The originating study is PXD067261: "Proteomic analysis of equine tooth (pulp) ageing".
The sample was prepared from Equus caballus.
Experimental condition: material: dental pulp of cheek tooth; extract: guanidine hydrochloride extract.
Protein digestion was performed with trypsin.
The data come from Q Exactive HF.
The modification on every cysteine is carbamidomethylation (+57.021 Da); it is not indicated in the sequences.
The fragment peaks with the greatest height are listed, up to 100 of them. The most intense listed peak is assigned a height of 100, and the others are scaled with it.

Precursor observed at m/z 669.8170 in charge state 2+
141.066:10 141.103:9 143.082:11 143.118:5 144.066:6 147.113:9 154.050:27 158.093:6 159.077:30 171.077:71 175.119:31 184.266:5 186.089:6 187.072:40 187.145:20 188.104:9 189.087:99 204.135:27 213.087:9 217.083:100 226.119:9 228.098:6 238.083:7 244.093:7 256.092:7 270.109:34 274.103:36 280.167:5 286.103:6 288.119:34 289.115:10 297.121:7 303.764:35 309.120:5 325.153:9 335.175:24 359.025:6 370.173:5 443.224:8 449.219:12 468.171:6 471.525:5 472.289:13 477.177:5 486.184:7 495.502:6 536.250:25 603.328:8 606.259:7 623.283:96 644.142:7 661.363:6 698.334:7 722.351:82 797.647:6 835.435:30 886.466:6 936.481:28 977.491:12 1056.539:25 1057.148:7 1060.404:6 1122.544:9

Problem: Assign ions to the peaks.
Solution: {"147.11": "y1 +K", "204.14": "y2 +G", "335.18": "y3 +M", "449.22": "y4 +N", "536.25": "y5 +S", "623.28": "y6 +S", "722.35": "y7 +V", "835.44": "y8 +I", "936.48": "y9 +T", "1122.54": "y11 +GE", "217.08": "b2 +SE", "274.10": "b3 +G", "606.26": "y6-NH3", "256.09": "b3-H2O", "486.18": "b5-H2O", "698.33": "b7-H2O", "189.09": "a2", "159.08": "internal EG-CO", "187.07": "internal EG", "270.11": "internal GET-H2O", "288.12": "internal GET", "289.12": "internal SSN"}

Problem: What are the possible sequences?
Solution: SEGETIVSSNMGK
Conf.: near certain

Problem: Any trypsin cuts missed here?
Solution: Missed cleavages: none.

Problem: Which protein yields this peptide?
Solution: Coatomer subunit delta (ARCN1, A0A5F5PT82), residues 313 to 325 (not unique: other genes encoding it, 1).